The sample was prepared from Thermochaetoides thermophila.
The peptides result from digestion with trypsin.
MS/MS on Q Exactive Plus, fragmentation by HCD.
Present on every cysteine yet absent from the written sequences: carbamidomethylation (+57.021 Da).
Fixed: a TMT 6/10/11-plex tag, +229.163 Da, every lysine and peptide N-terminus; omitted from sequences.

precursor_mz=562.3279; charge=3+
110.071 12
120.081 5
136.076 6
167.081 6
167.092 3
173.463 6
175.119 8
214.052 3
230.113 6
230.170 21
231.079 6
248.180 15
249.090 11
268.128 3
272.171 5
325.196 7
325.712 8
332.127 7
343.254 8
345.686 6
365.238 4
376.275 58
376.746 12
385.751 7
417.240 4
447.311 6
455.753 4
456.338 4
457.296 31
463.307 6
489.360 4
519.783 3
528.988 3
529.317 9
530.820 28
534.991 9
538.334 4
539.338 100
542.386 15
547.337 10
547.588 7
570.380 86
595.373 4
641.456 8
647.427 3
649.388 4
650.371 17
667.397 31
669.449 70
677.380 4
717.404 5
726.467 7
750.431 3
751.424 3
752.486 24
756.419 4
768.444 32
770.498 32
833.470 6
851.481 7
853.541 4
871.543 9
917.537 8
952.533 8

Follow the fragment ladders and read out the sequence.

Since the precursor at m/z 562.3279 has charge 3+, its neutral mass is 1683.962 Da.

y ladder (C-terminus first), start = water + proton (19.018):
y1 376.275: +357.257 = K(+229.16)
y2 539.338: +163.063 = Y
y3 667.397: +128.059 = Q
y4 768.444: +101.047 = T
The gap from the last y ion to the whole peptide (MH+) is 916.53, which corresponds to a stretch of undetermined residues

Stepping through the b ions from the N-terminus, beginning from a proton (1.007):
b1 343.254: +342.247 = L/I with the terminal +229.16
b2 457.296: +114.042 = N
b3 570.380: +113.084 = L/I
b4 669.449: +99.069 = V
b5 770.498: +101.049 = T
b6 917.537: +147.039 = M(+15.99)

The peptide matched here is INLVTM(ox)TQYK; its mass is calculated as 1683.964 Da. Telling L from I takes more than these masses.

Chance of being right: 0.99
Peak labels: 136.076: Y immonium, 230.113: TQ internal, 230.170: intact tag, 231.079: TM(ox)-H2O internal, 249.090: TM(ox) internal, 343.254: b1, 376.275: y1, 457.296: b2, 539.338: y2, 542.386: a3, 570.380: b3, 641.456: a4, 649.388: y3-H2O, 650.371: y3-NH3, 667.397: y3, 669.449: b4, 750.431: y4-H2O, 751.424: y4-NH3, 752.486: b5-H2O, 768.444: y4, 770.498: b5, 851.481: y5-CH4SO, 917.537: b6, 952.533: y6-CH4SO